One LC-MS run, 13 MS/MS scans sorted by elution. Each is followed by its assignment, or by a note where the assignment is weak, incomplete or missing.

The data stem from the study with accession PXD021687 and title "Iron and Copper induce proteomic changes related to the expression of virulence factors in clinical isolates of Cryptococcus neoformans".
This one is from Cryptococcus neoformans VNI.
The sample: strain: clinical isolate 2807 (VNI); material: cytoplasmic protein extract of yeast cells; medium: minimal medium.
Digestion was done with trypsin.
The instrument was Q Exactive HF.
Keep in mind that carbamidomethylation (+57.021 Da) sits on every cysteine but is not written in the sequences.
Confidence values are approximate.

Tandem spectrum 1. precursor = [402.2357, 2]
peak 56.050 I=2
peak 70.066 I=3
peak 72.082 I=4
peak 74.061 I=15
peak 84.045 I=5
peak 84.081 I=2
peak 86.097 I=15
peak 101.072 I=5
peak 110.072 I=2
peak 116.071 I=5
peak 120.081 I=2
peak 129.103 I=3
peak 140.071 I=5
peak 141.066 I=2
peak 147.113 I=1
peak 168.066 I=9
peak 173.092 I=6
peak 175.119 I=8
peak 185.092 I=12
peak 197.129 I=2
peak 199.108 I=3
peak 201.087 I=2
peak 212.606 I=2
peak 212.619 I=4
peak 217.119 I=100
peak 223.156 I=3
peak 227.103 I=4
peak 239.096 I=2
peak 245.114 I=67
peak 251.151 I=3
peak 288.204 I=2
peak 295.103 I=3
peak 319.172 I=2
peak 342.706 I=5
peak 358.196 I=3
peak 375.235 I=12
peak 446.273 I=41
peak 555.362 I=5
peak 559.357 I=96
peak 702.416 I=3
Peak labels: 74.06 a1 | 86.10 imm L/I | 175.12 y1 | 217.12 a2 | 227.10 b2-H2O | 245.11 b2 | 288.20 y2 | 342.71 y6-H2O++ | 358.20 b3 | 375.24 y3 | 446.27 y4 | 559.36 y5 | 702.42 y6
Peptide call: TE(+14.02)LASLR
Conf.: good
Backbone bonds with an ion: 6 of 6 | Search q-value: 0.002

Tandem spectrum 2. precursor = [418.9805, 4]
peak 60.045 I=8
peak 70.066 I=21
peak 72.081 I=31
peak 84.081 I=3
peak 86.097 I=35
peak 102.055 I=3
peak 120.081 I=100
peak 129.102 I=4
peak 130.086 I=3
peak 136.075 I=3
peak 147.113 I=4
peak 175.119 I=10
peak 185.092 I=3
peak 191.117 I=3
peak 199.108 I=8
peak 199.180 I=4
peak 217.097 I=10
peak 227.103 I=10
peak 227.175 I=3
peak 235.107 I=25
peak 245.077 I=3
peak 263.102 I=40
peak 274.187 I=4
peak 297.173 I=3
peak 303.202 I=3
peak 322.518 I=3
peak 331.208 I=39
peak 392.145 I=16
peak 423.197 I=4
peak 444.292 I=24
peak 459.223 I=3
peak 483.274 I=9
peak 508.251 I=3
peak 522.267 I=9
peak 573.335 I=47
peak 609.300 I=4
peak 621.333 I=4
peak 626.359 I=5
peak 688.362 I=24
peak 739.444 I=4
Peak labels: 60.05 imm S | 70.07 imm P | 72.08 imm V | 84.08 imm K-NH3 | 86.10 imm L/I | 102.06 imm E | 129.10 y1-H2O | 130.09 y1-NH3 | 147.11 y1 | 303.20 y3 | 322.52 y9+++ | 423.20 b4 | 483.27 y9++ | 522.27 b5 | 621.33 b6 | 626.36 y6 | 739.44 y7
Peptide call: IDHGVVSPELSVHGVK
Conf.: firm
Backbone bonds with an ion: 8 of 15 | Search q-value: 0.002 | Taxon: Cryptococcus neoformans

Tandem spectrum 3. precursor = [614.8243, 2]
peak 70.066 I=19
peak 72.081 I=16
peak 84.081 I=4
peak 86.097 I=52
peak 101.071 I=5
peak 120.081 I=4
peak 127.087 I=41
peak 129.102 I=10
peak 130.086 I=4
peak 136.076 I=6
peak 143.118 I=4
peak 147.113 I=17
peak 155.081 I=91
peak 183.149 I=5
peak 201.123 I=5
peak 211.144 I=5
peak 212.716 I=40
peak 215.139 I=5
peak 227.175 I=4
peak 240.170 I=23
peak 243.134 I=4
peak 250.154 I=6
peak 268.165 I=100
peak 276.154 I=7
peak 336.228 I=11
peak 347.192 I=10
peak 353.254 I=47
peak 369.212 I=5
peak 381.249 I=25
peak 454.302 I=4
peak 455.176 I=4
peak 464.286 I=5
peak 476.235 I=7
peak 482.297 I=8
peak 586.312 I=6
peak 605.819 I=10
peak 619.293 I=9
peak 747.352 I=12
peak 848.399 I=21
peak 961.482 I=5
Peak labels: 70.07 imm P | 84.08 imm K-NH3 | 86.10 imm L/I | 101.07 imm Q | 127.09 a2 | 129.10 y1-H2O | 130.09 y1-NH3 | 147.11 y1 | 155.08 b2 | 183.15 internal PL-CO | 211.14 internal PL | 215.14 internal LT | 227.18 internal LL | 240.17 a3 | 250.15 b3-H2O | 268.17 b3 | 276.15 y2 | 347.19 y3 | 353.25 a4 | 381.25 b4 | 454.30 a5 | 464.29 b5-H2O | 476.24 y4 | 482.30 b5 | 586.31 y10++ | 605.82 prec-H2O++ | 619.29 y5 | 747.35 y6 | 848.40 y7 | 961.48 y8
Peptide call: GPLLTQE(+14.02)EAEK
Conf.: good
Alternatives: GPLLTQEE(+14.02)AEK, speculative
Backbone bonds with an ion: 10 of 10 | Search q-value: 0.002 | Taxon: Cryptococcus neoformans

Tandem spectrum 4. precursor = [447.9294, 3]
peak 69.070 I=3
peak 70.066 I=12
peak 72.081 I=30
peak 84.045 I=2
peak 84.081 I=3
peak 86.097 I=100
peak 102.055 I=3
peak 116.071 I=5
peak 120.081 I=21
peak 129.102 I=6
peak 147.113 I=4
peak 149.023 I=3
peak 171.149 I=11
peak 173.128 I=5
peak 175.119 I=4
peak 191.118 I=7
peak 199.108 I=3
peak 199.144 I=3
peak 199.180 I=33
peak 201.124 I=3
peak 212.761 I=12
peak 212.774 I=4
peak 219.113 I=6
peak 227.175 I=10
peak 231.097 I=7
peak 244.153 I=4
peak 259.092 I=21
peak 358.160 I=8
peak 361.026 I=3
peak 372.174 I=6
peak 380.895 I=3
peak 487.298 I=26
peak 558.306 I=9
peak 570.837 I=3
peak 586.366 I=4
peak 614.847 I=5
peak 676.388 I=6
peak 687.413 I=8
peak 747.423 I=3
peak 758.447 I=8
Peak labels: 70.07 imm P | 72.08 imm V | 84.08 imm K-NH3 | 86.10 imm L/I | 173.13 internal TV-CO | 175.12 y1 | 199.18 a2 | 201.12 internal TV | 227.18 b2 | 231.10 internal DE(+14.02)-CO | 244.15 y4++ | 259.09 internal DE(+14.02) | 358.16 internal DE(+14.02)V | 372.17 internal LDE(+14.02) | 487.30 y4 | 558.31 y10++ | 586.37 y5 | 614.85 y11++ | 687.41 y6 | 758.45 y7
Peptide call: ILDE(+14.02)VATVPSKR
Conf.: fair
Alternatives: ILD(+14.02)EVATVPSKR, speculative
Taxon: Cryptococcus neoformans

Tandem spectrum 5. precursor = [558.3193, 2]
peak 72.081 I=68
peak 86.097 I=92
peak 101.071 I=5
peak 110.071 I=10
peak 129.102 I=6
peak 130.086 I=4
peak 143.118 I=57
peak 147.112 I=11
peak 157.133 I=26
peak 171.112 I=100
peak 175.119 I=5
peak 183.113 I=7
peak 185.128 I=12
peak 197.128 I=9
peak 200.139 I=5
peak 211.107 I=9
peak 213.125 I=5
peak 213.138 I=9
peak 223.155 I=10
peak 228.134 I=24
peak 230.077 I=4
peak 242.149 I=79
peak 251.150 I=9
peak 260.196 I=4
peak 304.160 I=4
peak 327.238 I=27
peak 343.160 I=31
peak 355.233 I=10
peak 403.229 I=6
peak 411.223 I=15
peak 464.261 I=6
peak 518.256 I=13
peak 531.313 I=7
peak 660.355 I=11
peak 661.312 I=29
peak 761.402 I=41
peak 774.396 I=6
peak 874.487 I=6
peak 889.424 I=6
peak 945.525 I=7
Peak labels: 72.08 imm V | 86.10 imm L/I | 101.07 imm Q | 129.10 y1-H2O | 130.09 y1-NH3 | 143.12 a2 | 147.11 y1 | 157.13 internal AI-CO | 171.11 b2 | 185.13 internal AI | 242.15 b3 | 260.20 y2 | 327.24 a4 | 355.23 b4 | 464.26 y8-H2O++ | 531.31 y4 | 660.36 y5 | 761.40 y6 | 874.49 y7 | 945.53 y8
Peptide call: VAAITEE(+14.02)QLK
Conf.: good
Backbone bonds with an ion: 7 of 9 | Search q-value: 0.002 | Taxon: Cryptococcus neoformans

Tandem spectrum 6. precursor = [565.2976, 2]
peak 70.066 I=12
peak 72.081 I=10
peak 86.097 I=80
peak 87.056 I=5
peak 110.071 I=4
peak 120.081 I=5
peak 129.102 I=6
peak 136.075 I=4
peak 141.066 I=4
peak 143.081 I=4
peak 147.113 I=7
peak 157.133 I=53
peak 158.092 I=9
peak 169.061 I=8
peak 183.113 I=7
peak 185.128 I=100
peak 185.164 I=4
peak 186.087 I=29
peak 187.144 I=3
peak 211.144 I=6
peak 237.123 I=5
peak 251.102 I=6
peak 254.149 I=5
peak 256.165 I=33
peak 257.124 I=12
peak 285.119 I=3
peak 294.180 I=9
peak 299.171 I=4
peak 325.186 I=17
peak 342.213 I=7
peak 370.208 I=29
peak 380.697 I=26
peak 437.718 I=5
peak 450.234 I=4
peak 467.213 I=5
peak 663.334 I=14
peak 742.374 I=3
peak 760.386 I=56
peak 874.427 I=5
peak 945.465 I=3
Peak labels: 70.07 imm P | 86.10 imm L/I | 87.06 imm N | 120.08 imm F | 129.10 y1-H2O | 143.08 internal AA | 147.11 y1 | 157.13 a2 | 158.09 internal AN-CO | 185.13 b2 | 186.09 internal AN | 256.17 b3 | 257.12 internal AAN | 294.18 y2 | 342.21 a4 | 370.21 b4 | 380.70 y6++ | 437.72 y7++ | 450.23 b5-NH3 | 467.21 internal PPE(+14.02)E | 663.33 y5 | 742.37 y6-H2O | 760.39 y6 | 874.43 y7 | 945.47 y8
Peptide call: LAANPPE(+14.02)EFK
Conf.: tentative
Alternatives: LAANPPEE(+14.02)FK, tentative
Taxon: Cryptococcus neoformans

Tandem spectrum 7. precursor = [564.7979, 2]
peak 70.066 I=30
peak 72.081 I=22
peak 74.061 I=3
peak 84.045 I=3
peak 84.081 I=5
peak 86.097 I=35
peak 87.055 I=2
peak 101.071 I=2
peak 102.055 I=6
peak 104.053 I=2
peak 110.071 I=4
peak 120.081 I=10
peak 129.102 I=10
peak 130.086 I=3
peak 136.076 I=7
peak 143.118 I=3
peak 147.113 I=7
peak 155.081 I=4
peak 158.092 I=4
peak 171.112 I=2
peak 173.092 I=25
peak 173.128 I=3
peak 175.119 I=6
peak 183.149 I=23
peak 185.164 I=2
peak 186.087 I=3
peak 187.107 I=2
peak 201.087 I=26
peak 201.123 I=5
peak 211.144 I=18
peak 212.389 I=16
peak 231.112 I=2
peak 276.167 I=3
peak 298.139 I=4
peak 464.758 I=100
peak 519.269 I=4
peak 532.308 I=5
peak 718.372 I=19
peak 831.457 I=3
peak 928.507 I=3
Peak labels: 70.07 imm P | 74.06 imm T | 84.05 imm E-H2O | 86.10 imm L/I | 102.06 imm E | 143.12 internal LG-CO | 158.09 y1-NH3 | 171.11 internal LG | 173.09 a2 | 175.12 y1 | 183.15 internal PL-CO | 201.09 b2 | 211.14 internal PL | 276.17 y2 | 298.14 b3 | 464.76 y8++ | 532.31 y4 | 718.37 y6 | 831.46 y7 | 928.51 y8
Peptide call: AEPLGEE(+14.02)LTR
Conf.: good
Backbone bonds with an ion: 6 of 9 | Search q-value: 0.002 | Taxon: Cryptococcus neoformans

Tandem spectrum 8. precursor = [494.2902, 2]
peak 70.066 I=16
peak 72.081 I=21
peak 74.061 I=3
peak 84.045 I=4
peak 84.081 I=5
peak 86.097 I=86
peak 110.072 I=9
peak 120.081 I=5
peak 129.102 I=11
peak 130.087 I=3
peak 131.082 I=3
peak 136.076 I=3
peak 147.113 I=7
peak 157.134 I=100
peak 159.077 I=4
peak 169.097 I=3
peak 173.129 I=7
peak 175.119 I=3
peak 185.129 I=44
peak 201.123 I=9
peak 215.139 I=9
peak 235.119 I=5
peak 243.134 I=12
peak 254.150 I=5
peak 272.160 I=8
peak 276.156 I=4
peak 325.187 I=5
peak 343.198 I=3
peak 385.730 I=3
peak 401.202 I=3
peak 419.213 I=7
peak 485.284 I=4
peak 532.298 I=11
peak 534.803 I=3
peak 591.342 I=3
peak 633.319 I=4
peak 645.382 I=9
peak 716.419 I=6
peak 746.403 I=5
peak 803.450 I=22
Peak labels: 84.05 imm E-H2O | 84.08 imm K-NH3 | 86.10 imm L/I | 129.10 y1-H2O | 130.09 y1-NH3 | 131.08 internal SA-CO | 147.11 y1 | 157.13 a2 | 159.08 internal SA | 173.13 internal LS-CO | 185.13 b2 | 201.12 internal LS | 254.15 b3-H2O | 272.16 b3 | 276.16 y2 | 325.19 b4-H2O | 343.20 b4 | 401.20 y3-H2O | 419.21 y3 | 485.28 prec-H2O++ | 532.30 y4 | 645.38 y5 | 716.42 y6 | 803.45 y7
Peptide call: ALSALLE(+14.02)EK
Conf.: good
Backbone bonds with an ion: 7 of 8 | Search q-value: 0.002 | Taxon: Cryptococcus neoformans

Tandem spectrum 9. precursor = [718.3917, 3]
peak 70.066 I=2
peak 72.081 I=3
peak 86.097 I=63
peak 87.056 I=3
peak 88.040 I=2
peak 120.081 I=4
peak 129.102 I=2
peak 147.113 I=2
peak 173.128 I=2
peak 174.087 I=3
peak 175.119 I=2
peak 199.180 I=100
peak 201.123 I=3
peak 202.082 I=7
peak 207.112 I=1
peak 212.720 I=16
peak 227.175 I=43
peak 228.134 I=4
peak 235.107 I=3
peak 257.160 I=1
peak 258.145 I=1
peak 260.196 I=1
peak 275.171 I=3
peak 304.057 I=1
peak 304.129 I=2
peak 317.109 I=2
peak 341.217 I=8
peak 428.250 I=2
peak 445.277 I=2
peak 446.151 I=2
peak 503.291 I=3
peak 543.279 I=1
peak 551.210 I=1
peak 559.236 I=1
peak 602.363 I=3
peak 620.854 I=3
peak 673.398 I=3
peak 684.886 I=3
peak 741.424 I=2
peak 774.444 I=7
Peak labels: 70.07 imm P | 72.08 imm V | 86.10 imm L/I | 87.06 imm N | 88.04 imm D | 129.10 y1-H2O | 147.11 y1 | 174.09 internal NS-CO | 199.18 a2 | 202.08 internal NS | 227.18 b2 | 228.13 internal IN | 257.16 y2-H2O | 258.15 y2-NH3 | 275.17 y2 | 317.11 internal NSD | 341.22 b3 | 428.25 b4 | 445.28 y4 | 446.15 internal NSDE | 543.28 b5 | 620.85 y12++ | 684.89 y13++ | 741.42 y14++
Peptide call: LINSDEIQSVVRPAGQ(+0.98)AVQK
Conf.: fair
Alternatives: LINSDEIQ(+0.98)SVVRPAGQAVQK, speculative
Taxon: Cryptococcus neoformans

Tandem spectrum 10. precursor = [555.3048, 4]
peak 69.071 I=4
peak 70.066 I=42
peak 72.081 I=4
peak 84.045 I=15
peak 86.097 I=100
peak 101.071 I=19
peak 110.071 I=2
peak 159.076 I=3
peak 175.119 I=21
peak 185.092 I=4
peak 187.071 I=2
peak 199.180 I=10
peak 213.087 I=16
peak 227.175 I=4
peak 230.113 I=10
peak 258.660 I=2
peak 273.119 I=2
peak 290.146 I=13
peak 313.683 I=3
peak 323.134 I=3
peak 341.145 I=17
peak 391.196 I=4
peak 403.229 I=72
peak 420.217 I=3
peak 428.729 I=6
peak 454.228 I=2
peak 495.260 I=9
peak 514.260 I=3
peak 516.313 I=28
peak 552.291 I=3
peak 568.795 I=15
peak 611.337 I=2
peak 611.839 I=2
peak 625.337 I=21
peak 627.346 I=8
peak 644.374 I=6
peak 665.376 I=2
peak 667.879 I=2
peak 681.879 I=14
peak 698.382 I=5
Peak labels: 70.07 imm P | 84.05 imm E-H2O | 86.10 imm L/I | 101.07 imm Q | 110.07 imm H | 175.12 y1 | 185.09 internal PD-CO | 199.18 internal II-CO | 213.09 internal PD | 227.18 internal II | 258.66 y4++ | 273.12 y2-NH3 | 290.15 y2 | 313.68 y5-H2O++ | 341.15 internal PDQ | 403.23 y3 | 420.22 y7-NH3++ | 428.73 y7++ | 454.23 internal IPDQ | 495.26 b9++ | 514.26 b4 | 516.31 y4 | 552.29 internal PGHFI | 568.80 b10++ | 625.34 b11++ | 627.35 b5 | 644.37 y5 | 665.38 internal PGHFII | 681.88 b12++ | 698.38 b6
Peptide call: LREDIAPGHFIIPDQIIDR
Conf.: firm
Backbone bonds with an ion: 12 of 18 | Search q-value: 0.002 | Taxon: Cryptococcus neoformans

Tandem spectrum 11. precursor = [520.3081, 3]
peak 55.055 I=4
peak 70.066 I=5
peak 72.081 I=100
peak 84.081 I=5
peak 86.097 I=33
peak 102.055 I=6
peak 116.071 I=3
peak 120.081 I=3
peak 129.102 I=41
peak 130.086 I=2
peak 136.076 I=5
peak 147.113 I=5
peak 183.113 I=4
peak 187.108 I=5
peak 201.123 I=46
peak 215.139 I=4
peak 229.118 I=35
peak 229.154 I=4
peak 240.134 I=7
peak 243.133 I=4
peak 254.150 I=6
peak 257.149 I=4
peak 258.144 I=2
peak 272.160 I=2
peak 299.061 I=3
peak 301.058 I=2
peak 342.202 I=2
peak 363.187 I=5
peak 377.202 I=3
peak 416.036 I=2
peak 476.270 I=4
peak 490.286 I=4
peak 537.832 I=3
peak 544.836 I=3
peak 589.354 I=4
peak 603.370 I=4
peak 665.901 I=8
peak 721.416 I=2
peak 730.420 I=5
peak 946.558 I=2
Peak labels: 70.07 imm P | 72.08 imm V | 84.08 imm K-NH3 | 86.10 imm L/I | 102.06 imm E | 120.08 imm F | 129.10 y1-H2O | 130.09 y1-NH3 | 147.11 y1 | 201.12 a2 | 215.14 internal EL-CO | 229.12 b2 | 229.15 internal LE(+14.02)-CO | 243.13 internal EL | 254.15 internal E(+14.02)K-H2O | 257.15 internal LE(+14.02) | 258.14 y2-H2O | 272.16 internal E(+14.02)K | 342.20 b3 | 363.19 y3 | 476.27 y4 | 537.83 y9++ | 589.35 y5 | 665.90 y11++ | 721.42 y12-H2O++ | 730.42 y12++ | 946.56 y8
Peptide call: VELE(+14.02)KPFILLSEK
Conf.: good
Backbone bonds with an ion: 9 of 12 | Taxon: Cryptococcus neoformans

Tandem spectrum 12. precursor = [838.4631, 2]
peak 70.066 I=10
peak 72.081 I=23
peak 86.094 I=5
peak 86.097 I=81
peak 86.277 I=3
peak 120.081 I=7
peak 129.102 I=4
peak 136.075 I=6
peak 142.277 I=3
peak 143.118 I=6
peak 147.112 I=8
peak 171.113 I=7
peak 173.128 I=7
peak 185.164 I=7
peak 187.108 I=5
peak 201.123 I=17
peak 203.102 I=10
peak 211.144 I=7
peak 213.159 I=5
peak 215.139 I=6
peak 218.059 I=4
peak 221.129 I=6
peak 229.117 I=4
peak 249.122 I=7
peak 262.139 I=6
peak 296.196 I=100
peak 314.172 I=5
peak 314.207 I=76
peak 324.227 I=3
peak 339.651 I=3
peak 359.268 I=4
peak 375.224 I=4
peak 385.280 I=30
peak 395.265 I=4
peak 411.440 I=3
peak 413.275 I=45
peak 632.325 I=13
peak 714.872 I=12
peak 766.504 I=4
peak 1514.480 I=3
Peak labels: 70.07 imm P | 72.08 imm V | 86.10 imm L/I | 129.10 y1-H2O | 136.08 imm Y | 143.12 internal LG-CO | 147.11 y1 | 171.11 internal LG | 173.13 a2 | 185.16 internal IV-CO | 201.12 b2 | 211.14 internal PL | 213.16 internal IV | 215.14 internal TI | 262.14 y2 | 296.20 b3-H2O | 314.21 b3 | 324.23 internal PLL | 385.28 a4 | 395.27 b4-H2O | 413.28 b4 | 632.33 y11++
Peptide call: VTIVPLLGSLEEYDK
Conf.: fair

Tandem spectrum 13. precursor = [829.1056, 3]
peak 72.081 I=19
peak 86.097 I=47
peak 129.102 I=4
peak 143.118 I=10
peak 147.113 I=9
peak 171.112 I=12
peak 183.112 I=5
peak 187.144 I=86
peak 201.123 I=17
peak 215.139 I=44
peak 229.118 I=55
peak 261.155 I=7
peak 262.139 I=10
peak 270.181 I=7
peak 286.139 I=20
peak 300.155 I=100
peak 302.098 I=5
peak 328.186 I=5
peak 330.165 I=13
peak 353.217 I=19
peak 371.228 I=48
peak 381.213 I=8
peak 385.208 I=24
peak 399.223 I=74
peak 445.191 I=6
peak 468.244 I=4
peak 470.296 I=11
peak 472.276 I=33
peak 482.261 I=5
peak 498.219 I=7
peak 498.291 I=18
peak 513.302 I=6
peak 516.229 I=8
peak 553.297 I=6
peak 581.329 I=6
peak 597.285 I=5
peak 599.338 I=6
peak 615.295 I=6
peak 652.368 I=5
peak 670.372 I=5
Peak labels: 72.08 imm V | 86.10 imm L/I | 129.10 y1-H2O | 143.12 internal AV-CO | 147.11 y1 | 171.11 internal AV | 201.12 a2 | 229.12 b2 | 262.14 y2 | 270.18 internal AVV | 286.14 internal DAV | 300.16 b3 | 371.23 a4 | 381.21 b4-H2O | 385.21 internal DAVV | 399.22 b4 | 470.30 a5 | 472.28 y4 | 498.29 b5 | 581.33 b6-H2O | 599.34 b6 | 652.37 b7-H2O | 670.37 b7
Peptide call: LDAVVTAAGIVENFVAHE(+14.02)YPIDK
Conf.: speculative
Alternatives: LDAVVTAAGIVE(+14.02)NFVAHEYPIDK, speculative